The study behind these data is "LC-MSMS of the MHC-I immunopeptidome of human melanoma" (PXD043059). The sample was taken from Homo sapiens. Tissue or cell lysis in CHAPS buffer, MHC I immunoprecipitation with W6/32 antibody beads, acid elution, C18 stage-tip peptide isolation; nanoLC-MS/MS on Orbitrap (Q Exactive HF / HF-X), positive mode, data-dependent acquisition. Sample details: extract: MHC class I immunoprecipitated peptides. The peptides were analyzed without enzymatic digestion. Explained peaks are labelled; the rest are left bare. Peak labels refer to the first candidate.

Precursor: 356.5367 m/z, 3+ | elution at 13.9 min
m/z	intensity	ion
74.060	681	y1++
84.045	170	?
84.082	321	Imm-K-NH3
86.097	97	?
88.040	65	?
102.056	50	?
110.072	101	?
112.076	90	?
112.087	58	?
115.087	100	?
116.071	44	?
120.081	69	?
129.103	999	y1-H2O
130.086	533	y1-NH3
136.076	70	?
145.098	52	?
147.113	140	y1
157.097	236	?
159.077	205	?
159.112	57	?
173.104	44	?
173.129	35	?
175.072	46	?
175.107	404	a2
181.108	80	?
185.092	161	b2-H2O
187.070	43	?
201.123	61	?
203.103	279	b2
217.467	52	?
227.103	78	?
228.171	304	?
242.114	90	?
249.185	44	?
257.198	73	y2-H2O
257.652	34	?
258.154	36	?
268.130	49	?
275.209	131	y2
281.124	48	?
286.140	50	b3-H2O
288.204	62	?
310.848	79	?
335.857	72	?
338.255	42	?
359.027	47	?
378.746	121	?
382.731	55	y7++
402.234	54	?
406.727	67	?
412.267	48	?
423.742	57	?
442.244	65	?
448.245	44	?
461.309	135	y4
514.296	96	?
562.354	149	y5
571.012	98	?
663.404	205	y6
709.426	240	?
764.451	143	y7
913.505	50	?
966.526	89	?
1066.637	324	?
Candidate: TTTTTTSVKK
Match confidence: confident
Lower-ranked matches: none
Modified residues: none
Formula: C44H82N12O18
Calculated monoisotopic mass: 1066.5870 Da
Precursor error: +1.2 ppm
Intensity explained: 52%
Cleavages seen: 7 of 9
Taxon: Homo sapiens
Order not shown by the fragments: S7-V8